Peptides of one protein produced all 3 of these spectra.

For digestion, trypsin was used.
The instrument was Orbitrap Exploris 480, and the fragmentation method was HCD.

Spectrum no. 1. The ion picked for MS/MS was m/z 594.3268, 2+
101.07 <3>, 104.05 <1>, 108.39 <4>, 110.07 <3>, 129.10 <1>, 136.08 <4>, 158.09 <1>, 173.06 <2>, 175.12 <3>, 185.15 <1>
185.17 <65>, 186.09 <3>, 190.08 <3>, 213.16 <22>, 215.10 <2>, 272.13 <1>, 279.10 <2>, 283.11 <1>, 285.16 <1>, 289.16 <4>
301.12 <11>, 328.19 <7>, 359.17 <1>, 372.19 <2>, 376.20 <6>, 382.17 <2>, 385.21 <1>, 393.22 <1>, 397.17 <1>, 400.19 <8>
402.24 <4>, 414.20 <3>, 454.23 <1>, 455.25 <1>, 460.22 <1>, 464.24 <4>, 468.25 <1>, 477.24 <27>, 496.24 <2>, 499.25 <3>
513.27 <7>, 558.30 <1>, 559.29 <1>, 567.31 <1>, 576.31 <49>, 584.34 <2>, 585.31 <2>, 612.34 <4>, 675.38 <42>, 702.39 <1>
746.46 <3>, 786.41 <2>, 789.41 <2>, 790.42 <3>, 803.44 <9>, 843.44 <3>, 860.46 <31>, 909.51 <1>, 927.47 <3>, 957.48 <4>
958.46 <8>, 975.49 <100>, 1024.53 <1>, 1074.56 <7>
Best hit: LVDGQVVTSGGR
Confidence in the match: 0.99
Peak identities: y10 = 975.49, a2 = 185.17, y6 = 576.31, y7 = 675.38, y9 = 860.46, y5 = 477.24, b2 = 213.16, DGQ internal = 301.12, y8 = 803.44, VDGQ internal = 400.19, y10-NH3 = 958.46, b5 = 513.27, b3 = 328.19, y11 = 1074.56, y4 = 376.20, y3 = 289.16, b6 = 612.34, y10-H2O = 957.48, y9-NH3 = 843.44, y1 = 175.12, GQ internal = 186.09, Q immonium = 101.07, y8-NH3 = 786.41, b5-NH3 = 496.24, a6 = 584.34, DG internal = 173.06, VD internal = 215.10, y8-H2O²⁺ = 393.22, b4 = 385.21, y5-NH3 = 460.22, GQV internal = 285.16, y6-NH3 = 559.29, VDG internal = 272.13, y6-H2O = 558.30, y1-NH3 = 158.09, y4-NH3 = 359.17

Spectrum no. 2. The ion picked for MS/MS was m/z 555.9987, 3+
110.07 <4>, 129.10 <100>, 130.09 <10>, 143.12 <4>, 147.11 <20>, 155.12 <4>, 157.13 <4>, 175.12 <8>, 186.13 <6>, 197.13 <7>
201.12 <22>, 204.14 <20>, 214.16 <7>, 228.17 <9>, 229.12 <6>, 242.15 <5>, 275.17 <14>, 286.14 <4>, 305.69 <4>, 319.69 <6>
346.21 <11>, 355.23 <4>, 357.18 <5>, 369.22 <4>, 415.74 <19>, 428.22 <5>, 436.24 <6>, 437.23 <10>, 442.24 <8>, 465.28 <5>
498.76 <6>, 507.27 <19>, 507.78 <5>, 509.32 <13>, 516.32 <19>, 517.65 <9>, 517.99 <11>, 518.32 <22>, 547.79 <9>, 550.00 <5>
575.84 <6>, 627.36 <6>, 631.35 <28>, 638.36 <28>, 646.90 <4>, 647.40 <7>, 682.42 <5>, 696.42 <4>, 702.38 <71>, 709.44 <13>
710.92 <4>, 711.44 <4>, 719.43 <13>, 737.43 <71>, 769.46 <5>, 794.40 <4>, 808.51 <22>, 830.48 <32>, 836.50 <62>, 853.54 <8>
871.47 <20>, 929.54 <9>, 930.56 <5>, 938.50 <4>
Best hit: DLGRPVVVKADGLAAGK
Confidence in the match: 0.99
Peak identities: y1-H2O = 129.10, y8 = 702.38, b7 = 737.43, b8 = 836.50, y9 = 830.48, y7 = 631.35, b6 = 638.36, a8 = 808.51, b10²⁺ = 518.32, a2 = 201.12, y1 = 147.11, y2 = 204.14, y6 = 516.32, y9²⁺ = 415.74, y3 = 275.17, b10-H2O²⁺ = 509.32, a7 = 709.44, y15²⁺ = 719.43, y4 = 346.21, y16³⁺ iso1 = 517.99, y1-NH3 = 130.09, y10 = 929.54, y16³⁺ = 517.65, VK internal = 228.17, b4 = 442.24, PV internal = 197.13, y2-H2O = 186.13, b2 = 229.12, b6²⁺ = 319.69, b11²⁺ = 575.84, y10²⁺ = 465.28, prec-H2O³⁺ = 550.00, y14-NH3²⁺ = 682.42, GLA internal = 242.15, b7²⁺ = 369.22, y15-NH3²⁺ = 710.92, b3 = 286.14

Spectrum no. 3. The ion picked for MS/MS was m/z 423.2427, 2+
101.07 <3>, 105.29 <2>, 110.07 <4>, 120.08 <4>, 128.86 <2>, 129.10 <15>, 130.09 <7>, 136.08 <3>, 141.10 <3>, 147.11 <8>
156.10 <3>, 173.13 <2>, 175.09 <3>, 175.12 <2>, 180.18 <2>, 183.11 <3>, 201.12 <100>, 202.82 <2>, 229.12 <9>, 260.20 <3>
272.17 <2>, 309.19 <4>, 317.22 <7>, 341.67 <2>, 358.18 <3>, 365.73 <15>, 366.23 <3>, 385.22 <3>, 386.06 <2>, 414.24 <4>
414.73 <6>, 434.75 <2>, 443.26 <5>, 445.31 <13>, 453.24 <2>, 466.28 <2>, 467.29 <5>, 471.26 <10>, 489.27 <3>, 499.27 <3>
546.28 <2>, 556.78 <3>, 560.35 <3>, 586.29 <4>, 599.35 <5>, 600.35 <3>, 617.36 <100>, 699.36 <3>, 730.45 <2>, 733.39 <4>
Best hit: DIGDKGLK
Confidence in the match: 0.99
Peak identities: a2 = 201.12, y6 = 617.36, y1-H2O = 129.10, y7²⁺ = 365.73, y4 = 445.31, b2 = 229.12, y1 = 147.11, y3 = 317.22, y1-NH3 = 130.09, prec-NH3²⁺ = 414.73, y6-H2O = 599.35, prec-H2O²⁺ = 414.24, b6 = 586.29, y6²⁺ = 309.19, y5 = 560.35, y2 = 260.20, b7 = 699.36, y7 = 730.45, b7-NH3²⁺ = 341.67

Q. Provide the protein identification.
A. Phosphoribosylamine--glycine ligase (purD, A0A4V0YQQ2, Solidesulfovibrio carbinolicus).

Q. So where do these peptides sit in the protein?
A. DLGRPVVVKADGLAAGK (135-151), LVDGQVVTSGGR (371-382), DIGDKGLK (417-424).

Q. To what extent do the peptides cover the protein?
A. Covered residues: 37/428 (9%).